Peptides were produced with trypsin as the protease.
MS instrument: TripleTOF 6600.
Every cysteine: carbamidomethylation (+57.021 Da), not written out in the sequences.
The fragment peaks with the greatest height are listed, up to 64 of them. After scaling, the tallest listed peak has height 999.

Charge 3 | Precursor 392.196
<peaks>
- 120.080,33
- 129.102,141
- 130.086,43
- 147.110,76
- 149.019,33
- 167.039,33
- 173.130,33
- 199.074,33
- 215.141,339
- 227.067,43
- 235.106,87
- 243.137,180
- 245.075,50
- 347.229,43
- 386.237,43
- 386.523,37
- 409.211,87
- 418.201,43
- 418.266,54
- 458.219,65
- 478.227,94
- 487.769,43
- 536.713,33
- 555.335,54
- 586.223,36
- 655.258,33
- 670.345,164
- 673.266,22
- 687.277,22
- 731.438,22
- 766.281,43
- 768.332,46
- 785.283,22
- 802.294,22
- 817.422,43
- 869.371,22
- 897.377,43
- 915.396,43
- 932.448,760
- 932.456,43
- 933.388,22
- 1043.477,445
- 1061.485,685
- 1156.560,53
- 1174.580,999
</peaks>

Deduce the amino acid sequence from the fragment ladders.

Given a precursor m/z of 392.196 and a charge of 3+, the neutral mass equals 1173.566 Da.

The y ions, taken from the C-terminus, build up from water plus a proton (19.018):
y1 147.110: +128.092 = K
y3 347.229: +200.119 = a gap consistent with L/I + S, or T + V
y4 418.266: +71.037 = A
y5 555.335: +137.069 = H
y6 670.345: +115.010 = D
y7 817.422: +147.077 = F
y8 932.448: +115.026 = D
y9 1061.485: +129.037 = E
Spacing between the final y ion and MH+: 113.09 = L/I

The b ladder begins at 1.007 (a proton) and is read from the N-terminus:
b2 243.137: +242.130 = a gap consistent with E + L/I, or K + N
b? 915.396: +672.259 = a gap that this step does not resolve
Step from the last b ion to MH+ less water: 241.17 = a gap consistent with K + L/I

Given the precursor mass, the b ion at 915.396 and the y ion at 347.229 break bonds that are 87.04 apart: S
Given the precursor mass, the b ion at 915.396 and the y ion at 147.110 break bonds that are 113.07 apart: L/I

The spectrum matches LEDFDHASLK, whose calculated mass is 1173.567 Da. Telling L from I takes more than these masses.

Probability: 99%
Assigned peaks: y1 = 147.110, y3 = 347.229, y4 = 418.266, y5 = 555.335, y6 = 670.345, y7 = 817.422, y7++ = 409.211, y8 = 932.448, y9 = 1061.485, b2 = 243.137, b8 = 915.396, y1-H2O = 129.102, y1-NH3 = 130.086, y8-NH3++ = 458.219, y9-H2O = 1043.477, b8-H2O = 897.377, a2 = 215.141, prec-NH3+++ = 386.523, prec = 1174.580, int ED-H2O = 227.067, int ED = 245.075, Imm-F = 120.080